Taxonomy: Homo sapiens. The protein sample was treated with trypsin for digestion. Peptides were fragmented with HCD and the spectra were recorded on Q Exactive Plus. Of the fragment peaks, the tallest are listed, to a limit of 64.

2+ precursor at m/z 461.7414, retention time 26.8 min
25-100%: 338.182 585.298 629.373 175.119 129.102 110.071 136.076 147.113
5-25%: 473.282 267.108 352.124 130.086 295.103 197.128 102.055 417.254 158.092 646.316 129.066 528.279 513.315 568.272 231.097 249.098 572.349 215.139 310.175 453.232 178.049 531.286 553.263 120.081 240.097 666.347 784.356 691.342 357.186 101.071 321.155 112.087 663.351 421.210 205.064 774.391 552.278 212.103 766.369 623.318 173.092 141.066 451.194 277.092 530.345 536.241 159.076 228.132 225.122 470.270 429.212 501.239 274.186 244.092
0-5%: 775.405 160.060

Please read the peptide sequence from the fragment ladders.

Taking the precursor at m/z 461.7414 with its charge of 2+, we get a neutral mass of 921.468 Da.

y ions: C-terminus first, starting mass water plus a proton (19.018):
y1 175.119: +156.101 = R
y2 338.182: +163.063 = Y
y? 766.369: +428.187 = a gap, left open
Beyond the last y ion, up to the whole peptide (MH+): 156.11 = R

b-ion series, N-terminus onward, starting at 1.007 (a proton):
b? 357.186: +356.179 = a gap, left open
b? 470.270: +113.084 = L/I
b? 585.298: +115.028 = D
What remains between the final b ion and the whole peptide (MH+, less water)? 319.17 = a gap that may be R + Y (this step gives no order)

Between the cleavages of b 357.186 and y 766.369, by the precursor mass: 200.07 = a gap that may be A + E (this step gives no order)

Putting the steps together: R<gap 200.07>LDYR. This is not a full sequence. L = Leu or Ile.

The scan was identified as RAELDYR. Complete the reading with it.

- AE: calculated 200.080, observed 200.07
Its calculated mass is 921.467 Da, and the precursor gives 921.468.

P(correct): 0.98
Assigned peaks:
- immonium E, 102.055
- immonium R-17, 112.087
- immonium Y, 136.076
- y1-17, 158.092
- y1, 175.119
- y2-17, 321.155
- y2, 338.182
- b3, 357.186
- b4, 470.270
- b5-17, 568.272
- b5, 585.298
- y6, 766.369